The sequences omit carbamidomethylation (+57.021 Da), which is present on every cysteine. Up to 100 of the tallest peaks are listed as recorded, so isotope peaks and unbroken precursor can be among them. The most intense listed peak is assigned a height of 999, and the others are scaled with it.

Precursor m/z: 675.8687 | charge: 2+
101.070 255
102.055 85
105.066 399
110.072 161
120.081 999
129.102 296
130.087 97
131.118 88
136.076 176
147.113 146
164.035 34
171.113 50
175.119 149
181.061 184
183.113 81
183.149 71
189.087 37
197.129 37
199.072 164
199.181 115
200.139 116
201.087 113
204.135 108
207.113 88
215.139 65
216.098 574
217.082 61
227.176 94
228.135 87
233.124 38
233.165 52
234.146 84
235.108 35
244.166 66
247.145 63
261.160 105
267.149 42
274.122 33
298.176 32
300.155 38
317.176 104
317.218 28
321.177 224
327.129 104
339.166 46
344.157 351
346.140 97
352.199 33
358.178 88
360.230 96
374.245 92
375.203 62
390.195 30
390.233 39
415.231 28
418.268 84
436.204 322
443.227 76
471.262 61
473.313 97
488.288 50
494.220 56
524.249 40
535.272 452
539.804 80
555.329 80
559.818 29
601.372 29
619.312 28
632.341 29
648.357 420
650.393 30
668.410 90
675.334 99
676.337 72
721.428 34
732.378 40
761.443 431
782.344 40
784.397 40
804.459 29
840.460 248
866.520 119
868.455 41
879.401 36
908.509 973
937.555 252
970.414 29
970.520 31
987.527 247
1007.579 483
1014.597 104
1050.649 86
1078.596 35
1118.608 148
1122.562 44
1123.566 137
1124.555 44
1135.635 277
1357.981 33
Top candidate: SQQVFLLVDSSK
Chance of being right: 99%
Chemical formula: C60H99N15O20
Neutral mass: 1349.723 Da
Residues whose order the peaks leave open: S1-Q2
Peak identities: {"101.070": "Imm-Q", "120.081": "Imm-F", "129.102": "y(1)-H2O", "130.087": "y(1)-NH3", "147.113": "y(1)", "199.072": "b(2)-NH3", "199.181": "internal-LL-CO", "200.139": "internal-QV-CO", "216.098": "b(2)", "227.176": "internal-LL", "228.135": "internal-QV", "233.165": "internal-FL-CO", "234.146": "y(2)", "247.145": "internal-VF", "261.160": "internal-FL", "321.177": "y(3)", "327.129": "b(3)-NH3", "344.157": "b(3)", "360.230": "internal-VFL", "374.245": "internal-FLL", "375.203": "internal-QVF", "415.231": "a(4)", "436.204": "y(4)", "443.227": "b(4)", "473.313": "internal-VFLL", "488.288": "internal-QVFL", "535.272": "y(5)", "648.357": "y(6)", "761.443": "y(7)", "908.509": "y(8)", "1007.579": "y(9)", "1118.608": "y(10)-NH3", "1135.635": "y(10)"}

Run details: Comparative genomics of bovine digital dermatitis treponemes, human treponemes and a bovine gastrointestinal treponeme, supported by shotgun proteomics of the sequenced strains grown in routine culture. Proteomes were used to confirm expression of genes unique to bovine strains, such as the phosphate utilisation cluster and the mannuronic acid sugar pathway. Recorded for this sample: organism: Treponema phagedenis; material: cell pellet. The peptides result from digestion with trypsin. Which instrument? Q Exactive.